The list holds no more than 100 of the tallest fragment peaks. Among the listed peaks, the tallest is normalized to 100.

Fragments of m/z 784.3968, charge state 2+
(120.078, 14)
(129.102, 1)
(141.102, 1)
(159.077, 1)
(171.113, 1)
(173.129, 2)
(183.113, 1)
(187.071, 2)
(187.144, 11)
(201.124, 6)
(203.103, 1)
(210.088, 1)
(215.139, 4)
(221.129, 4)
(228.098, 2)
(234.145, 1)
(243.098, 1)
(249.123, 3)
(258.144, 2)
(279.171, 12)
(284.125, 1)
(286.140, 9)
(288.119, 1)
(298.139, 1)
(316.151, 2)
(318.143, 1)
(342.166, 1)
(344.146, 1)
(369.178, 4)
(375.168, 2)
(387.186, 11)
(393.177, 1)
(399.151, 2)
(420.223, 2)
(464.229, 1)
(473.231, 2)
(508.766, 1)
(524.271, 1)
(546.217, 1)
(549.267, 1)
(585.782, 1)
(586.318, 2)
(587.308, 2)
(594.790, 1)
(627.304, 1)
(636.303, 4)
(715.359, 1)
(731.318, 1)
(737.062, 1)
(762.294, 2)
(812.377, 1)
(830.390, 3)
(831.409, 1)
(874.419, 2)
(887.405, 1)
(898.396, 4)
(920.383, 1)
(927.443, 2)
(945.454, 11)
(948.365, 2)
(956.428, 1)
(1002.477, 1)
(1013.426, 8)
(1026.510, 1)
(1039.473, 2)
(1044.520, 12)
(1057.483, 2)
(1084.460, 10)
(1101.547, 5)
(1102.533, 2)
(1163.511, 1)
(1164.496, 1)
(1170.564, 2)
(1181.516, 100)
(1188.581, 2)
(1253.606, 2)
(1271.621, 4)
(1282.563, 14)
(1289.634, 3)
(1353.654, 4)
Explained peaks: y2 (279.17) | y5 (524.27) | y13 (1353.65) | b2 (215.14) | b5 (587.31) | b8 (874.42) | b9 (945.45) | b9 2+ (473.23) | b10 (1044.52) | b11 (1101.55) | b12 (1188.58) | b12 2+ (594.79) | b13 (1289.63) | b6-NH3 (627.30) | b9-H2O (927.44) | b9-H2O 2+ (464.23) | b10-H2O (1026.51) | b12-H2O (1170.56) | b12-H2O 2+ (585.78) | b13-H2O (1271.62) | b13-H2O 2+ (636.30) | a2 (187.14) | int GTE (288.12) | int GSTF (393.18)
Peptide matches:
1) TIDEKGTEAVGSTFL, firm
Modifications: none | Formula: C68H110N16O26 | Calculated mass: 1566.7777 Da | Error: +0.8 ppm | Share of listed intensity explained: 26% | From protein: Alpha-1-antiproteinase (SERPINA1, P34955) | Precursor neutral mass: 1566.779 Da | Stretches of unproven order: T1-I2, D3-K5, G6-E8, F14-L15

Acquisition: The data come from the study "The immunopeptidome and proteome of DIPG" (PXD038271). Organism(s): Homo sapiens. The peptides were not produced by a protease digestion step.